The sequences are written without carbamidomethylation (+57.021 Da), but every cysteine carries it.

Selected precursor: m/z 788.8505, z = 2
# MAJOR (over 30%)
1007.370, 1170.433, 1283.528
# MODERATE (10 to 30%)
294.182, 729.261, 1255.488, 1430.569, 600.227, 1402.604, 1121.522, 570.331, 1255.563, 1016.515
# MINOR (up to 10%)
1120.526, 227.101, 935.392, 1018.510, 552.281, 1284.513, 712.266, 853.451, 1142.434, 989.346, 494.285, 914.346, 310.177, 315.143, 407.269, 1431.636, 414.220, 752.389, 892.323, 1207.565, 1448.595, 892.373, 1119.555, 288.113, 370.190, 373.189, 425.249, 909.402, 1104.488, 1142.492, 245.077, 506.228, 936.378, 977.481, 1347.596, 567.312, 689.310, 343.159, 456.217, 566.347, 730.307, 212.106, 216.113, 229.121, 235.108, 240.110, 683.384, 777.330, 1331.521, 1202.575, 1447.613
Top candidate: [Acetyl]-GNRDDEYDYLFK
Match confidence: 99%
Mods: acetylation on the N-terminus | Monoisotopic mass: 1575.6842 Da | Precursor error: +1.5 ppm | Backbone bonds with an ion: 6 of 11 | From protein: small monomeric GTPase (LOC110501485, A0A8L0DUU5) | Position in protein: 2-13 | Residues whose order the peaks leave open: G1-R3, E6-D8
What each peak is: 245.077 is int DE, 294.182 is y2, 370.190 is b3, 407.269 is y3, 570.331 is y4, 600.227 is b5, 712.266 is b6-NH3, 977.481 is y7, 989.346 is b8-H2O, 1007.370 is b8, 1170.433 is b9, 1283.528 is b10, 1402.604 is a11, 1430.569 is b11

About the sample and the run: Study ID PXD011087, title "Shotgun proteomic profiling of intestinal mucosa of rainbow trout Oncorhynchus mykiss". The material is from Oncorhynchus mykiss. Posterior intestinal mucosa scraped, pooled from 3 fish, lysed in urea/thiourea/CHAPS buffer, FASP digestion with trypsin/Lys-C, iRT peptides spiked; microflow C18 LC on TripleTOF 5600+, information-dependent acquisition (Top-40) for library, SWATH for quantification. Sample details: material: posterior intestinal mucosa; treatment: Yersinia ruckeri biotype 2 (A7959-11) bath exposure; time: 3 days post exposure; extract: FASP tryptic digest. Digest: trypsin. Which instrument? TripleTOF 5600.